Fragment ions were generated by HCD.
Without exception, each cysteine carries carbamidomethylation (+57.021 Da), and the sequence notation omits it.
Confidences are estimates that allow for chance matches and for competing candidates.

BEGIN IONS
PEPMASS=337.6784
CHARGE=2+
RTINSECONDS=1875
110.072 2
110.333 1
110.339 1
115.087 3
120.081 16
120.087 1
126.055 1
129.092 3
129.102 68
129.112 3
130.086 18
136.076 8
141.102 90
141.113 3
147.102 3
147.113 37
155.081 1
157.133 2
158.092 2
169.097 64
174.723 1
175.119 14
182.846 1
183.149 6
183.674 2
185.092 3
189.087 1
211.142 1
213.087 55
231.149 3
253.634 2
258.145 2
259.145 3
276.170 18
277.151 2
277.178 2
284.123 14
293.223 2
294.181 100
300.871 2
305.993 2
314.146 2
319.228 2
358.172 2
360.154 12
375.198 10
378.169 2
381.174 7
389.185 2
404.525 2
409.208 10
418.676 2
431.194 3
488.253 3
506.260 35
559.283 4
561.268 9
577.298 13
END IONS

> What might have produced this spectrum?
PAPDFK
Certainty: 98%

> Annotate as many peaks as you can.
120.081 is imm. F; 129.102 is y1-H2O; 130.086 is y1-NH3; 141.102 is a2; 147.113 is y1; 169.097 is b2; 185.092 is internal PD-CO; 213.087 is internal PD; 253.634 is y4²⁺; 276.170 is y2-H2O; 277.151 is y2-NH3; 284.123 is internal APD; 294.181 is y2; 360.154 is internal PDF; 381.174 is b4; 409.208 is y3; 431.194 is internal APDF; 488.253 is y4-H2O; 506.260 is y4; 559.283 is y5-H2O; 577.298 is y5